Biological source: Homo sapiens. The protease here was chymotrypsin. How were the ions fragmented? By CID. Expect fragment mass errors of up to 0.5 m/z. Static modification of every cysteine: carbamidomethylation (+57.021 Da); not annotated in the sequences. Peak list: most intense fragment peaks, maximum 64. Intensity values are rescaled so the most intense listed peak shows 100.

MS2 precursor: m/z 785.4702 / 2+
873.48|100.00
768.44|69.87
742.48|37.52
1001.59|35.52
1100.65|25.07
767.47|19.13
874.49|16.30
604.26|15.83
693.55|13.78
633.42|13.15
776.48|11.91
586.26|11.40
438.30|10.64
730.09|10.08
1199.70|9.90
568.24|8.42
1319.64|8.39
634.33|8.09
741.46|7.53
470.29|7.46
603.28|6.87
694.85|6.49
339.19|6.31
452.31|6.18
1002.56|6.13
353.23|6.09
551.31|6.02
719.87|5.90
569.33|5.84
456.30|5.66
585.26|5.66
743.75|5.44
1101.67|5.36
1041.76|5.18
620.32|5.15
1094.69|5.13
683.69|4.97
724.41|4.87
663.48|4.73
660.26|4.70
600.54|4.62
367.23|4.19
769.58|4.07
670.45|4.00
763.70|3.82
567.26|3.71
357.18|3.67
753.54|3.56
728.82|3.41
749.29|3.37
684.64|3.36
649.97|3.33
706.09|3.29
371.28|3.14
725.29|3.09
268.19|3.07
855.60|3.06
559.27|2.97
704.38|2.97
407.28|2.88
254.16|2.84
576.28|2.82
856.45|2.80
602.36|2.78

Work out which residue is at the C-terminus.
L/I (leucine or isoleucine).

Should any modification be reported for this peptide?
No, none to report.

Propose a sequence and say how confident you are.
1) AISVVVKPSSTRGGVL: very strong

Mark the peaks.
602.36 (y(6)); 873.48 (y(9)); 1001.59 (y(10)); 1100.65 (y(11)); 1199.70 (y(12)); 600.54 (y(12)++); 649.97 (y(13)++); 693.55 (y(14)++); 371.28 (b(4)); 470.29 (b(5)); 569.33 (b(6)); 585.26 (y(6)-NH3); 254.16 (b(3)-H2O); 353.23 (b(4)-H2O); 452.31 (b(5)-H2O); 551.31 (b(6)-H2O); 874.49 (y(9) iso1); 1002.56 (y(10) iso1); 1101.67 (y(11) iso1)

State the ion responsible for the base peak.
The m/z 873.48 peak is y(9), meaning the last 9 residues (PSSTRGGVL), charge 1+.

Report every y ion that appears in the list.
y6, y9, y10, y11, y12, y13 and y14.

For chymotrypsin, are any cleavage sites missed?
No, none.

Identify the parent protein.
Collagen alpha-1(XV) chain (COL15A1, P39059), residues 92 to 107.